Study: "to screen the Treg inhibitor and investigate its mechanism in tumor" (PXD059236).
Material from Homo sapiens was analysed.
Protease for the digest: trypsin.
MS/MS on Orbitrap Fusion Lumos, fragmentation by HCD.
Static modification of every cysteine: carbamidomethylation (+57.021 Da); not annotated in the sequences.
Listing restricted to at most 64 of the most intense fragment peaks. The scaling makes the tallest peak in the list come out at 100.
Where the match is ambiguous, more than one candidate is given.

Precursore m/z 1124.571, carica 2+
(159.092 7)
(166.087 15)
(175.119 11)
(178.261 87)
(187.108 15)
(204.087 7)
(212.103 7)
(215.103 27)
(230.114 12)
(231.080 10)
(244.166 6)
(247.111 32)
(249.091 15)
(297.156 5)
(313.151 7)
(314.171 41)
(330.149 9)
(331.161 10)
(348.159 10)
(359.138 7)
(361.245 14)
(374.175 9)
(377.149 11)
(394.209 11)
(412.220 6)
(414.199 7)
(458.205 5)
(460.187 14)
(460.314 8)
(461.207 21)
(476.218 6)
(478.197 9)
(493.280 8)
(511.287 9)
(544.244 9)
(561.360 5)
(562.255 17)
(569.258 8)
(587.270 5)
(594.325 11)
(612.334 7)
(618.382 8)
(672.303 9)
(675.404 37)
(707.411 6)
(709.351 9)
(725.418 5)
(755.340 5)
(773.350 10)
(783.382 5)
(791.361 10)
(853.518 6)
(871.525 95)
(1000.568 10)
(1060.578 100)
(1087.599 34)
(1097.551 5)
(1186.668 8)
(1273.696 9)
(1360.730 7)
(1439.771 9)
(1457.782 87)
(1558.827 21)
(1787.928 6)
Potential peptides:
* DVVM[+15.9949]TQTP[+15.9949]ASVSEPVGGTVTIK (confidence 0.55)
Measured neutral mass: 2247.127 Da
Peaks accounted for: a2 at 187.11 | internal-TQ-H2O at 212.10 | b2 at 215.10 | internal-TQ at 230.11 | internal-M[+15.9949]T-H2O at 231.08 | internal-VM[+15.9949] at 247.11 | internal-M[+15.9949]T at 249.09 | internal-TQT-H2O at 313.15 | b3 at 314.17 | internal-VM[+15.9949]T-H2O at 330.15 | internal-TQT at 331.16 | internal-VM[+15.9949]T at 348.16 | internal-M[+15.9949]TQ-H2O at 359.14 | y3 at 361.25 | internal-M[+15.9949]TQ at 377.15 | internal-PVGGT at 412.22 | internal-QTP[+15.9949]A at 414.20 | y4 at 460.31 | b4 at 461.21 | internal-VM[+15.9949]TQ at 476.22 | internal-M[+15.9949]TQT at 478.20 | internal-PVGGTV at 511.29 | b5-H2O at 544.24 | y5 at 561.36 | b5 at 562.26 | internal-P[+15.9949]ASVSE at 587.27 | y6 at 618.38 | b6-H2O at 672.30 | y7 at 675.40 | b7-H2O at 773.35 | b7 at 791.36 | y9-H2O at 853.52 | y9 at 871.53 | y10 at 1000.57 | y11 at 1087.60 | b11-CH4SO at 1097.55 | y12 at 1186.67 | y13 at 1273.70 | y15-H2O at 1439.77 | y15 at 1457.78 | y16 at 1558.83 | y18 at 1787.93